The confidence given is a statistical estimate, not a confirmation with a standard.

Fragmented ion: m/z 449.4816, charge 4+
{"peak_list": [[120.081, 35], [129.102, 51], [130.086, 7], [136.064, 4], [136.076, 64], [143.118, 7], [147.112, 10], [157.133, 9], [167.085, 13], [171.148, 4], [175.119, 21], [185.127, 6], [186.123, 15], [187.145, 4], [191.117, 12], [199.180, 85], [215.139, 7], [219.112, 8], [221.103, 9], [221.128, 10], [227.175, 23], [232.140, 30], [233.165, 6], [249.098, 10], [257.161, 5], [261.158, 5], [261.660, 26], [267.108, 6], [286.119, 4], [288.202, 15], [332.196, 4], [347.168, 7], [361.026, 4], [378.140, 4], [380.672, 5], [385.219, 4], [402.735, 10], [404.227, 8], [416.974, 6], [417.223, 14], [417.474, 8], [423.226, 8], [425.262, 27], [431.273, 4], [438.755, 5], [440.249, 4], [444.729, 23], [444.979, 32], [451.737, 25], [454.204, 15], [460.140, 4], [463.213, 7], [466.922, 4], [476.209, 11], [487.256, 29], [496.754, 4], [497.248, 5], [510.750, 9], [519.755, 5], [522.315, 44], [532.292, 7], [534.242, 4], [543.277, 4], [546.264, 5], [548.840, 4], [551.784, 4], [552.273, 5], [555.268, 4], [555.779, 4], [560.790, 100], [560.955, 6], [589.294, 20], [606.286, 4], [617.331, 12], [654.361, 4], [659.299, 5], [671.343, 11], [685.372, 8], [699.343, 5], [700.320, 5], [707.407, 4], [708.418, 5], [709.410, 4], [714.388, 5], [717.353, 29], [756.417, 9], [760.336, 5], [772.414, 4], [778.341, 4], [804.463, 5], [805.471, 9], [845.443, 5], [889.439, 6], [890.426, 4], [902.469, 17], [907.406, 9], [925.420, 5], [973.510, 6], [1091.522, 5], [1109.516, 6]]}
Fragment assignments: y(1) +R at 175.119; y(2) +L at 288.202; y(3) +H at 425.262; y(4) +P at 522.315; y(4) 2+ at 261.660; y(5) +Y at 685.372; y(6) +S at 772.414; b(9) 2+ at 555.779; p-H2O 4+ at 444.979; imm(F) at 120.081; imm(Y) at 136.076
Best match: FMTILC(cam)TRSYPHLR
Estimated confidence: high, 90%
Chemical formula: C80H127N23O20S2
Explained intensity: 23%
Backbone bonds with an ion: 6 of 13
From protein: Annexin A6 (ANXA6, P08133)
Position in protein: 547-560
Protein's organism: Homo sapiens
Likely co-fragmented peptide: LIFAGKQLEDGR (3+), giving b(2) at 227.175; y(2) at 232.140; y(3) at 347.168; y(4) at 476.209; y(5) at 589.294; y(6) at 717.353; y(7) at 845.443; y(8) at 902.469; y(9) at 973.510

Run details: The sample was obtained from Homo sapiens. enzyme=trypsin. The mass spectrometer used was Orbitrap Fusion Lumos, with HCD as the fragmentation method.